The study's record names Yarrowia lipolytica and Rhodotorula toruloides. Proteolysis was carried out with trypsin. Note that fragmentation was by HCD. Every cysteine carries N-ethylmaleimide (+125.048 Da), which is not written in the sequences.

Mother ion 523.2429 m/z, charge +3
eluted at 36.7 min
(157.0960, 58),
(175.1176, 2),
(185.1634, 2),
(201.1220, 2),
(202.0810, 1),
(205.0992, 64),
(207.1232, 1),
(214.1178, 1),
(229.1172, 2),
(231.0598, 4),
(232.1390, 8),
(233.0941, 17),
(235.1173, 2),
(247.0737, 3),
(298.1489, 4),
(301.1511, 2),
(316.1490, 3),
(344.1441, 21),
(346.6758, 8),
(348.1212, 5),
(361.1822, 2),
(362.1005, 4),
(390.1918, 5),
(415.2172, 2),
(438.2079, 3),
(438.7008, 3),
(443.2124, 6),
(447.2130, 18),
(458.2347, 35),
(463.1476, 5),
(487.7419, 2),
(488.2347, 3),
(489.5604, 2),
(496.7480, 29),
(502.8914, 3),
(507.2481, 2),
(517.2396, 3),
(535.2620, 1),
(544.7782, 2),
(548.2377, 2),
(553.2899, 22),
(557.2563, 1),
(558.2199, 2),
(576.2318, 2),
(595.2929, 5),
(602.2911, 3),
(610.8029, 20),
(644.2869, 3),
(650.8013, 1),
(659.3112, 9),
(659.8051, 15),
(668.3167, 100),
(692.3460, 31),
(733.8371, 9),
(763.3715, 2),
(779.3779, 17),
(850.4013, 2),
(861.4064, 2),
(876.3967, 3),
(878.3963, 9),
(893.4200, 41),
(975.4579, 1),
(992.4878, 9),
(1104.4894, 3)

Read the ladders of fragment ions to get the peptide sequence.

The neutral mass of the precursor (m/z 523.2429, 3+) is 1566.707 Da.

y fragments, read from the C-terminus, starting with one water and one proton (19.018):
y1 175.1176: +156.0998 = R
y2 232.1390: +57.0214 = G
y3 361.1822: +129.0432 = E
y4 458.2347: +97.0525 = P
y5 595.2929: +137.0582 = H
y6 692.3460: +97.0531 = P
y7 779.3779: +87.0319 = S
y8 893.4200: +114.0421 = N
y9 992.4878: +99.0678 = V
Final y -> MH+: 575.23 = an open gap

Reading from the N-terminal end, the b series starts at a proton (1.007):
b2 233.0941: +232.0868 = maybe M + T; order not shown
b3 348.1212: +115.0271 = D
b4 463.1476: +115.0264 = D
b5 576.2318: +113.0842 = L/I

Sequence with mass gaps: <gap 232.0868>DDLVNSPHPEGR. Any L could be I.

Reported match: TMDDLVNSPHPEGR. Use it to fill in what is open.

TM weighs 232.088, for the gap of 232.0868.
Total: 1566.710 Da calculated, 1566.707 Da from the precursor.

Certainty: confident, 99%
Peak labels:
y1: 175.12
DL-CO internal: 201.12
NS internal: 202.08
a2: 205.10
PH-CO internal: 207.12
VN internal: 214.12
DL internal: 229.12
DD internal: 231.06
y2: 232.14
b2: 233.09
PH internal: 235.12
MD internal: 247.07
y5++: 298.15
VNS internal: 301.15
DDL internal: 344.14
y6++: 346.68
b3: 348.12
y3: 361.18
MDD internal: 362.10
y7++: 390.19
y8-H2O++: 438.21
y8-NH3++: 438.70
DDLV internal: 443.21
y8++: 447.21
y4: 458.23
b4: 463.15
y9-H2O++: 487.74
y9-NH3++: 488.23
y13+++: 489.56
y9++: 496.75
precursor-H2O+++: 517.24
y10-NH3++: 544.78
a5: 548.24
y10++: 553.29
b5-H2O: 558.22
b5: 576.23
y5: 595.29
y11-NH3++: 602.29
y11++: 610.80
y12-H2O++: 659.31
y12-NH3++: 659.81
y12++: 668.32
y6: 692.35
y13++: 733.84
y7: 779.38
y8-NH3: 876.40
y8: 893.42
y9-NH3: 975.46
y9: 992.49